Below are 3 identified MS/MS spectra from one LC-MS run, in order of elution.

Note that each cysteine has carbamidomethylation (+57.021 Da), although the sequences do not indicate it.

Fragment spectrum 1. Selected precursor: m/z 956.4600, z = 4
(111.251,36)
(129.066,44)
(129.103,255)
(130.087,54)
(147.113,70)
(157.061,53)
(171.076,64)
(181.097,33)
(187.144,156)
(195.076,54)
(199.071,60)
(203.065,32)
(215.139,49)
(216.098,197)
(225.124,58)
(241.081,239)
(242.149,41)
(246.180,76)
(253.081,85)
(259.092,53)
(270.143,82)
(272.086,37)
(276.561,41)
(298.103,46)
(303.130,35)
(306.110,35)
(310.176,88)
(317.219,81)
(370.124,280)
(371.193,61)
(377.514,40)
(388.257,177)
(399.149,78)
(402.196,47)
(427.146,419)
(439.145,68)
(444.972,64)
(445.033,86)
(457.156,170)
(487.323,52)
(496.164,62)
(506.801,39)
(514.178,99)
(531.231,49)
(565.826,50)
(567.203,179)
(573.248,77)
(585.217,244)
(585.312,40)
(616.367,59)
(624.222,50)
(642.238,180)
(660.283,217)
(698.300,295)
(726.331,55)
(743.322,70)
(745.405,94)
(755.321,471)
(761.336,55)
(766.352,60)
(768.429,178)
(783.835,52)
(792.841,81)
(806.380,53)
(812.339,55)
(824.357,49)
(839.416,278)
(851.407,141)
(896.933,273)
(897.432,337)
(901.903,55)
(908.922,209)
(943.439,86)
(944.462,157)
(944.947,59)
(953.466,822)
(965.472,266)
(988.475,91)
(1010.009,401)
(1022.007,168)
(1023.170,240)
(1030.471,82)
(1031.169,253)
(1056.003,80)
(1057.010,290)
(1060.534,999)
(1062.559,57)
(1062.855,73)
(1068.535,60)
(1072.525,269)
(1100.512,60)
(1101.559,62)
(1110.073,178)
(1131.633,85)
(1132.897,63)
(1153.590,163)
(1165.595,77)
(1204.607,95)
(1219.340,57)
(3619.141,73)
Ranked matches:
1. QEESQISGK(ac)EEETSVTILDSSEEDKEKEEVAAVK (confidence 90%)
PTMs: acetylation on K9
Source protein: Sperm surface protein Sp17 (SPA17, Q15506)
Location: 87-120
Taxon: Homo sapiens
Residues whose order the peaks leave open: Q1-T13, S20-D24, K25-K27
Fragment annotation:
  147.11 y1
  246.18 y2
  317.22 y3
  388.26 y4
  487.32 y5
  616.37 y6
  745.41 y7
  565.83 y10 2+
  839.42 y15 2+
  896.93 y16 2+
  953.47 y17 2+
  1010.01 y18 2+
  1060.53 y19 2+
  1110.07 y20 2+
  1153.59 y21 2+
  129.10 y1-H2O
  130.09 y1-NH3
  944.46 y17-H2O 2+
  944.95 y17-NH3 2+
  1101.56 y20-NH3 2+
  241.08 b2-NH3
  370.12 b3-NH3
  457.16 b4-NH3
  585.22 b5-NH3
  698.30 b6-NH3
  187.14 int. TI-CO
  203.07 int. DS
  215.14 int. TI
  216.10 int. SQ
  242.15 int. QI
  259.09 int. EE
  371.19 int. EVAA
  897.43 y16 2+ isotope

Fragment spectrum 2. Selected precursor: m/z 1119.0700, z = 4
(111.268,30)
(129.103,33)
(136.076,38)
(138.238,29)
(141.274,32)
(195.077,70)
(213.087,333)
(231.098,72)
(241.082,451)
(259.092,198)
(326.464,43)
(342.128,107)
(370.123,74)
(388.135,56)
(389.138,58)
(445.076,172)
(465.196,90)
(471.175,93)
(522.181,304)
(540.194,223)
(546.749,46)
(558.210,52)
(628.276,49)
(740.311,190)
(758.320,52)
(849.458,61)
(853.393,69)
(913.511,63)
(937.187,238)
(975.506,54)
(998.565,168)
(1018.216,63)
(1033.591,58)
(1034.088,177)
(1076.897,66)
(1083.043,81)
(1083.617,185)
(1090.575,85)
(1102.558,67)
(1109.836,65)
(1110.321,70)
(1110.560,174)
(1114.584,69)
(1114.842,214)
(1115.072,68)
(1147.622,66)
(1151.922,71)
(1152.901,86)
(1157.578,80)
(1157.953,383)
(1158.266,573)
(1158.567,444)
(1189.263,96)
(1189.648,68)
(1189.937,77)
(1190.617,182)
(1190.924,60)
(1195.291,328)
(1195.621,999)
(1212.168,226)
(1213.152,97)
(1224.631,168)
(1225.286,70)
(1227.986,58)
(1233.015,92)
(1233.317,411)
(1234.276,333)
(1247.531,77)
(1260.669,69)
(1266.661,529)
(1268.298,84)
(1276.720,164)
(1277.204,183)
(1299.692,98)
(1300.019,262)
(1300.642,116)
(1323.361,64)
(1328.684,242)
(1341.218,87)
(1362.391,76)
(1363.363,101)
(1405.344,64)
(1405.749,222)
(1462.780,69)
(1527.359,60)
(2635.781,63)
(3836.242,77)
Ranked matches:
1. EEETSVTILDSSEEDKEKEEVAAVKIQ(deam)AAFRGHIAREEAK (confidence 90%)
PTMs: deamidation on Q27
Source protein: Sperm surface protein Sp17 (SPA17, Q15506)
Location: 96-135
Taxon: Homo sapiens
Residues whose order the peaks leave open: T4-S5, V6-T7, L9-S11, S12-E14, K18-E20, A23-V24, I26-K40
Fragment annotation:
  849.46 y15 2+
  913.51 y16 2+
  998.57 y18 2+
  1034.09 y19 2+
  1083.62 y20 2+
  1276.72 y23 2+
  1341.22 y24 2+
  937.19 y25 3+
  1462.78 y26 2+
  975.51 y26 3+
  1090.58 y29 3+
  1195.62 y32 3+
  1233.32 y33 3+
  1300.02 y35 3+
  1405.75 y38 3+
  259.09 b2
  388.14 b3
  129.10 y1-H2O
  241.08 b2-H2O
  370.12 b3-H2O
  471.18 b4-H2O
  558.21 b5-H2O
  758.32 b7-H2O
  231.10 a2
  1114.58 p-H2O 4+
  1114.84 p-H2O 4+ isotope

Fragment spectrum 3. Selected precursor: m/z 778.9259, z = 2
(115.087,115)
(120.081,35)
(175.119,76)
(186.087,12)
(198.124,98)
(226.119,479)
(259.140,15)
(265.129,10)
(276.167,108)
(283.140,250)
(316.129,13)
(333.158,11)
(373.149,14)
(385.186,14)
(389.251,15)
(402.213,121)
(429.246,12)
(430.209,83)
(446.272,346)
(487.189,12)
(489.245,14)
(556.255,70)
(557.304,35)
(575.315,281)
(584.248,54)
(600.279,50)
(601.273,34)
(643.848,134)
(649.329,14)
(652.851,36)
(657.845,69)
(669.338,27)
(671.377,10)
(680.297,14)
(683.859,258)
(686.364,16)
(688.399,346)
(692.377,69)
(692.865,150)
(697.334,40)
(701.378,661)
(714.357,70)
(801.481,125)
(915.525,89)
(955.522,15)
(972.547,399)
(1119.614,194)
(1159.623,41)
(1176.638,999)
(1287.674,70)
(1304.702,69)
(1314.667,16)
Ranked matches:
1. (ac)-IPQGFGNLLEGLTR (confidence 99%)
PTMs: acetylation on the N-terminus
Source protein: Sperm surface protein Sp17 (SPA17, Q15506)
Location: 12-25
Taxon: Homo sapiens
Residues whose order the peaks leave open: none
Fragment annotation:
  175.12 y1
  276.17 y2
  389.25 y3
  446.27 y4
  575.32 y5
  688.40 y6
  801.48 y7
  915.53 y8
  972.55 y9
  1119.61 y10
  1176.64 y11
  1304.70 y12
  652.85 y12 2+
  701.38 y13 2+
  259.14 y2-NH3
  429.25 y4-NH3
  557.30 y5-H2O
  671.38 y6-NH3
  955.52 y9-NH3
  1287.67 y12-NH3
  643.85 y12-H2O 2+
  692.38 y13-H2O 2+
  692.87 y13-NH3 2+
  186.09 int. QG
  198.12 int. PQ-CO
  226.12 int. PQ
  283.14 int. PQG
  333.16 int. QGF
  430.21 int. PQGF
  601.27 int. PQGFGN
  120.08 immonium F

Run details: In terms of species, the sample is from Homo sapiens. The digesting enzyme was trypsin. The fragmentation method was HCD.